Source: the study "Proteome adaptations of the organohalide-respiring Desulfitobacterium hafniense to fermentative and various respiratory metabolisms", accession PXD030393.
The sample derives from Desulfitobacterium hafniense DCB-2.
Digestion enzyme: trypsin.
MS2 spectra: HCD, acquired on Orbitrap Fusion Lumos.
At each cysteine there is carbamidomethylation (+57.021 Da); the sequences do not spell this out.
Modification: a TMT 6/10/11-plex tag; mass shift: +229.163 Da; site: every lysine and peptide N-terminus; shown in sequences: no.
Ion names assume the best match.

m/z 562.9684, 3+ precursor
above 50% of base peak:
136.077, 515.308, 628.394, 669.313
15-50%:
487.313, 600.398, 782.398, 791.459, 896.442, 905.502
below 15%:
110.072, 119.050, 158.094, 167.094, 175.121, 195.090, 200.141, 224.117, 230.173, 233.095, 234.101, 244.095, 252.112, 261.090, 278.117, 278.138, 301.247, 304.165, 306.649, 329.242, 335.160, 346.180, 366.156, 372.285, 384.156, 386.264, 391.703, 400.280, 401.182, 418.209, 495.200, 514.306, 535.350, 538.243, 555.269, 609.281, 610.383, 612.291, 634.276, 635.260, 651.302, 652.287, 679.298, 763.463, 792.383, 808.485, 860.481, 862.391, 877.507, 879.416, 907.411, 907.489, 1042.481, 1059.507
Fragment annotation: 175.121 is y1 +R, 304.165 is y2 +E, 418.209 is y3 +N, 555.269 is y4 +H, 278.138 is y4^2, 612.291 is y5 +G, 306.649 is y5^2, 669.313 is y6 +G, 335.160 is y6^2, 782.398 is y7 +I, 391.703 is y7^2, 896.442 is y8 +N, 1059.507 is y9 +Y, 329.242 is b1 +V, 386.264 is b2 +G, 515.308 is b3 +E, 628.394 is b4 +I, 791.459 is b5 +Y, 905.502 is b6 +N, 158.094 is y1-NH3, 401.182 is y3-NH3, 538.243 is y4-NH3, 651.302 is y6-H2O, 652.287 is y6-NH3, 879.416 is y8-NH3, 1042.481 is y9-NH3, 610.383 is b4-H2O, 301.247 is a1, 487.313 is a3, 600.398 is a4, 763.463 is a5, 877.507 is a6, 167.094 is GH-CO internal, 195.090 is GH internal, 224.117 is HN-CO internal, 244.095 is NE internal, 252.112 is HN internal, 278.117 is YN internal, 366.156 is GGHN internal, 110.072 is imm(H), 136.077 is imm(Y), 230.173 is cleaved tag
Peptide call: VGEIYNIGGHNER, probability 99%
Modifications: only the fixed ones
Formula: C70[13C]4H116N21[15N]O23
Precursor error: +8.6 ppm
Intensity explained: 91%
Bond coverage: 12 of 12
Protein match: dTDP-glucose 4,6-dehydratase (Dhaf_4468, B8FVR9)
Location: 238-250
Precursor neutral mass: 1685.883 Da
Residues whose order the peaks leave open: none